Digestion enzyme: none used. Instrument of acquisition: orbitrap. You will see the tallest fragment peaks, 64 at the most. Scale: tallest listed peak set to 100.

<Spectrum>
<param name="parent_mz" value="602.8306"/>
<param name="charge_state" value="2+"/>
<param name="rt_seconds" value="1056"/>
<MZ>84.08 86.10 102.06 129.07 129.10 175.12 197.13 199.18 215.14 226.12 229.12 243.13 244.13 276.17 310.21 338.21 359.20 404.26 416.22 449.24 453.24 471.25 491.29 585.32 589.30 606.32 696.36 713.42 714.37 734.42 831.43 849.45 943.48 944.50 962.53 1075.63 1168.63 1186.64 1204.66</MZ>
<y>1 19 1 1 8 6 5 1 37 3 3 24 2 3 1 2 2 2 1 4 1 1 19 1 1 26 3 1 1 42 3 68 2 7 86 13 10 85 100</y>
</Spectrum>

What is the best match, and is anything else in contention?
EIIDKDSKTR - firm, 99%

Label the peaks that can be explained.
prec 1204.66
y8 962.53
y7 849.45
y6 734.42
a2 215.14
y5 606.32
b2 243.13
y4 491.29
immonium L/I 86.10
y1 175.12
b6-H2O 696.36
y7-H2O 831.43
internal ID 229.12
y2 276.17
b3-H2O 338.21
internal DK 244.13
y6-NH3(2+) 359.20
y3 404.26
b6 714.37
a1 102.06
y5-NH3 589.30
y7-H2O(2+) 416.22
b4 471.25
b4-H2O 453.24
immonium K-NH3 84.08

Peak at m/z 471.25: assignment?
Peak at m/z 471.25, assigned b4: the first 4 residues (EIID), charge 1+.

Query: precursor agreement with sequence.
Using the theoretical m/z of 602.8302, one obtains an error of +0.6 ppm.

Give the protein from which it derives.
Mitochondrial disaggregase (CLPB, Q9H078), residues 681 to 690.

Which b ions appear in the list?
b2, b4 and b6.